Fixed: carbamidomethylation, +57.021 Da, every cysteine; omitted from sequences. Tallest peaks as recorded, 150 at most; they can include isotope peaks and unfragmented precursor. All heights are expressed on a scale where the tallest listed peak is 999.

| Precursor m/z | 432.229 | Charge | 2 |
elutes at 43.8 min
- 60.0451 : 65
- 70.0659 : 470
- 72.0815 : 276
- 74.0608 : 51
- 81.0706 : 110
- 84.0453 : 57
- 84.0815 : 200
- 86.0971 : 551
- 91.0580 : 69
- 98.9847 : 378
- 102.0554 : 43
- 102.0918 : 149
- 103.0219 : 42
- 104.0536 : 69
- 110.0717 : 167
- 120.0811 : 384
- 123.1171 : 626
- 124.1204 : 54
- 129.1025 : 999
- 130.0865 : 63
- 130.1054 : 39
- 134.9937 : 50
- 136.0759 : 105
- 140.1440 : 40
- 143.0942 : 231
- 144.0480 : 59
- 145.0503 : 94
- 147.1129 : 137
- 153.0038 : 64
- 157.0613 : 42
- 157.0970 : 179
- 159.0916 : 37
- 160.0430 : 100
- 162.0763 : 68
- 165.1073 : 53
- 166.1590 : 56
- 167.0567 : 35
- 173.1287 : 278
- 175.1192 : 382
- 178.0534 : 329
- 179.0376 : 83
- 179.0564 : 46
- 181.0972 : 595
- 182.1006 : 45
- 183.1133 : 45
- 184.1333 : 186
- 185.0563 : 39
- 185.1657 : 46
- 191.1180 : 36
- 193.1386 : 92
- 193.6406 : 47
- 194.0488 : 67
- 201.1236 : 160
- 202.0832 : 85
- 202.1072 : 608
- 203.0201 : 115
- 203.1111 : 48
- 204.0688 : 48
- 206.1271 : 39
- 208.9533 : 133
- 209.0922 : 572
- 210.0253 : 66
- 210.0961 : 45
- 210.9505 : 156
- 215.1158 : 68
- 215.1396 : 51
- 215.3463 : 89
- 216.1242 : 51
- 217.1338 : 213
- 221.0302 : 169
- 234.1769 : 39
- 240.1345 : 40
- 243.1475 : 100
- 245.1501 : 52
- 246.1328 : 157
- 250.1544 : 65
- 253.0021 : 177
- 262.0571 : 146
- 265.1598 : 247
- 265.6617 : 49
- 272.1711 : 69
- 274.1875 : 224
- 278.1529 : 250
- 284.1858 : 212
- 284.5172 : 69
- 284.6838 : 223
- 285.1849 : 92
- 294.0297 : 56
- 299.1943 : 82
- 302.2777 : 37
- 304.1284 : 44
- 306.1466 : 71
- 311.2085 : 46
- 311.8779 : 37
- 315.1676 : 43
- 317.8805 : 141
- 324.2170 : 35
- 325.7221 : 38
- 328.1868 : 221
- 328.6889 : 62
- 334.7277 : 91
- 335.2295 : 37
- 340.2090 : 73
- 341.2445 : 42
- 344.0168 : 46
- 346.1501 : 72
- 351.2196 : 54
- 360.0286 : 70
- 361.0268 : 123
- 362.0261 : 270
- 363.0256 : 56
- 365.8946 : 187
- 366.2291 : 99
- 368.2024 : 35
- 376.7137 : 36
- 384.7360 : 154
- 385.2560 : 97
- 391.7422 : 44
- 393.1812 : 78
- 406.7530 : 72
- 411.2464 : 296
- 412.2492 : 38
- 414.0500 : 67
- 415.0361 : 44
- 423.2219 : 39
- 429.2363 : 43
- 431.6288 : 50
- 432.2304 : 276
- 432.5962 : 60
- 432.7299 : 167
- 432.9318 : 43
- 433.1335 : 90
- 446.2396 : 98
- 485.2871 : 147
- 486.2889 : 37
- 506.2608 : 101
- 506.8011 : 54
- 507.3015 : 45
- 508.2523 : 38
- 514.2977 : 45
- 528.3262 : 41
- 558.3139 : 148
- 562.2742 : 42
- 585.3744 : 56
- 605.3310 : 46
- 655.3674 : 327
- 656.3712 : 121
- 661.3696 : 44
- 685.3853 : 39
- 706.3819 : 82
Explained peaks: immonium P = 70.07, immonium V = 72.08, a1 = 84.05, immonium H = 110.07, immonium F = 120.08, y1 = 175.12, a2 = 181.10, a2 13C = 182.10, b2 = 209.09, b2 13C = 210.10, y2 = 274.19, a3 = 278.15, b3 = 306.15, y5++ = 328.19, y5++ 13C = 328.69, y6-NH3++ = 368.20, y6++ = 376.71, y3 = 411.25, y3 13C = 412.25, precursor-H2O++ = 423.22, precursor++ = 432.23, precursor++ 13C = 432.73, y4 = 558.31, y5 = 655.37, y5 13C = 656.37
Candidate: (pyro)-QPPFHVR
Reliability: 98%
Modified residues: cyclisation to pyroglutamate on the N-terminus
Molecular formula: C41H58N12O9
Calculated monoisotopic mass: 862.4450 Da
Share of listed intensity explained: 28%
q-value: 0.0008
Protein match: Uncharacterized protein (Esi_0143_0009, D7FKB3)
Position in protein: 145-151
Species: Ectocarpus siliculosus
Probably mixed in: GVTVIDMK [z=2] - y1 = 147.11, b2 = 157.10, y3 = 393.18, y4 = 506.26, y5 = 605.33, y6 = 706.38

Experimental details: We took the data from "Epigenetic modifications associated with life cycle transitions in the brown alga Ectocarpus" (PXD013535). The sample was obtained from Ectocarpus siliculosus. The protease here was trypsin. Fragmentation by HCD; spectra measured on Q Exactive HF-X.